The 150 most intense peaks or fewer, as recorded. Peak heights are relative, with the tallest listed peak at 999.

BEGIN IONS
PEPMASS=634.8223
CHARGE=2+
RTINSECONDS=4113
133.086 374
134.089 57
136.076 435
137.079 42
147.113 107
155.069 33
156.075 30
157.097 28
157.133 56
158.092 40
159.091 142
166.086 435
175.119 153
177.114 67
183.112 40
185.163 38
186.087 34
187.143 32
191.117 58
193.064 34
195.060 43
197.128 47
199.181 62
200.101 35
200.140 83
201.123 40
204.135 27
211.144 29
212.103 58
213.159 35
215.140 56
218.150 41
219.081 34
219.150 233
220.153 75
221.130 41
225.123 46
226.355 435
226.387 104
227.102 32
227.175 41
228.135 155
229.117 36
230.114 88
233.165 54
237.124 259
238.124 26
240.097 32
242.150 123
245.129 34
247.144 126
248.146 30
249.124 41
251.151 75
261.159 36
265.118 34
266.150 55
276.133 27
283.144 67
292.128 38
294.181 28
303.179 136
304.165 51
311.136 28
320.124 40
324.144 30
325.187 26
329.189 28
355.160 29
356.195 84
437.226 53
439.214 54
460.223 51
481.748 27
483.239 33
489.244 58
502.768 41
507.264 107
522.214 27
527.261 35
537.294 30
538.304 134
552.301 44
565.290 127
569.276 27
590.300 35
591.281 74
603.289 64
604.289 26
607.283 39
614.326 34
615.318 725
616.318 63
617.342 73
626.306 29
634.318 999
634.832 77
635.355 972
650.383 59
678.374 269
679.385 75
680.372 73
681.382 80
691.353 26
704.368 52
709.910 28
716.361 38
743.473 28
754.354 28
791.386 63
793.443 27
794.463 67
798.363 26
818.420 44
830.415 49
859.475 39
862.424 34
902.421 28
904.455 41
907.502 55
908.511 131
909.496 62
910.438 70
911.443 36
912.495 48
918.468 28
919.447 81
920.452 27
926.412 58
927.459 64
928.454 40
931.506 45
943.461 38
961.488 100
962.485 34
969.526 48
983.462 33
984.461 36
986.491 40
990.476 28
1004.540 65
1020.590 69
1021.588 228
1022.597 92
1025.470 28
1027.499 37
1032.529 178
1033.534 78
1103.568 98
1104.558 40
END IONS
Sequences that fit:
- LQWHLPEGAAF: 0.99
PTMs: none | Theoretical neutral mass: 1267.6350 Da | Error: -3.9 ppm | Matched intensity: 18% | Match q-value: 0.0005 | From protein: Unconventional myosin-XIX (MYO19, Q96H55) | Location: 251-261 | Organism: Homo sapiens | Measured neutral mass: 1267.630 Da | Peptide ends: one end was not made by the enzyme
Fragment annotation:
159.091 imm(W)
166.086 y1
200.101 internal-GAA
225.123 b2-17
237.124 y2
238.124 y2 M+1
242.150 b2
355.160 internal-PEGA
537.294 a4
565.290 b4
569.276 y10-18^2+
591.281 y6
626.306 p-17^2+
650.383 a5
678.374 b5
704.368 y7
961.488 b8
962.485 b8 M+1
1004.540 a9
1027.499 y9
1032.529 b9
1033.534 b9 M+1
1103.568 b10

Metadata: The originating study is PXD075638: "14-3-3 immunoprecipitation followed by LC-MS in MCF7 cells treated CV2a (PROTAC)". The sample comes from Homo sapiens. Sample details: strain: MCF7; material: cells; extract: pan-14-3-3 immunoprecipitation. Cleaved with trypsin. The peptide ions were fragmented by HCD; the mass spectrometer was Orbitrap Exploris 480.